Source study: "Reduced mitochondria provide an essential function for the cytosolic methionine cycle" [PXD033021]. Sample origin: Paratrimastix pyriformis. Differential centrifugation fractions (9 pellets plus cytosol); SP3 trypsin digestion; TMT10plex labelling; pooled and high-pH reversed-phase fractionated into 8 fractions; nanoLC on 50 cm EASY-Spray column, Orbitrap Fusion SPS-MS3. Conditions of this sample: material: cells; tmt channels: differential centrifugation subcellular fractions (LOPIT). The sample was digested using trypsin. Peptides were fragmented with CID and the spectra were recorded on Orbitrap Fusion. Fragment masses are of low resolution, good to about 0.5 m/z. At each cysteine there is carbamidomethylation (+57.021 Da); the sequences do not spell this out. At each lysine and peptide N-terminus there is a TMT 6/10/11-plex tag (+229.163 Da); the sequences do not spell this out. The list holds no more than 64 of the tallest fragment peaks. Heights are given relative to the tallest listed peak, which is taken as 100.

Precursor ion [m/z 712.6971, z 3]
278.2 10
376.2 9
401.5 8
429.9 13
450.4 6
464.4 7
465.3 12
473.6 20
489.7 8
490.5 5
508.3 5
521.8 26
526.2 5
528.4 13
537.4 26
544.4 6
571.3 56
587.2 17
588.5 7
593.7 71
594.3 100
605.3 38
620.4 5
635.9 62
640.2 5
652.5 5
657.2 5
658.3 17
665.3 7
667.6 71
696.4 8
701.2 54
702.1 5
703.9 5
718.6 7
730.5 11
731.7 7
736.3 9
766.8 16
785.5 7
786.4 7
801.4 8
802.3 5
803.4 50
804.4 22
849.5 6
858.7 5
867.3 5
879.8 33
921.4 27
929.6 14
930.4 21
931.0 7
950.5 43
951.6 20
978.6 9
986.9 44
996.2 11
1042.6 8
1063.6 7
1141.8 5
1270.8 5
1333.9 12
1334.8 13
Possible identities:
  AATAWAGSQLFPQQATMQ (prob. 0.90)
Modified residues: only the fixed ones
Elemental formula: C92[13C]4H147N24[15N]O28S
Calculated monoisotopic mass: 2135.0673 Da
Neutral mass: 2135.069 Da
Specificity: one end was not made by the enzyme
Interpreted peaks: 594.3 b_10 2+, 667.6 b_11 2+, 803.4 y_7, 986.9 b_17-H2O 2+, 950.5 y_8, 879.8 b_15 2+, 537.4 b_9 2+, 804.4 y_7 iso1, 930.4 b_16 2+, 951.6 y_8 iso1, 473.6 b_3 or b_8 2+, 658.3 b_11-H2O 2+, 429.9 b_7 2+, 528.4 b_9-H2O 2+, 1333.9 b_11, 730.5 b_5, 278.2 y_2, 401.5 b_6 2+, 801.4 b_6, 786.4 y_7-NH3, 785.5 y_7-H2O, 1063.6 y_9, 544.4 b_4, 450.4 y_4, 858.7 b_7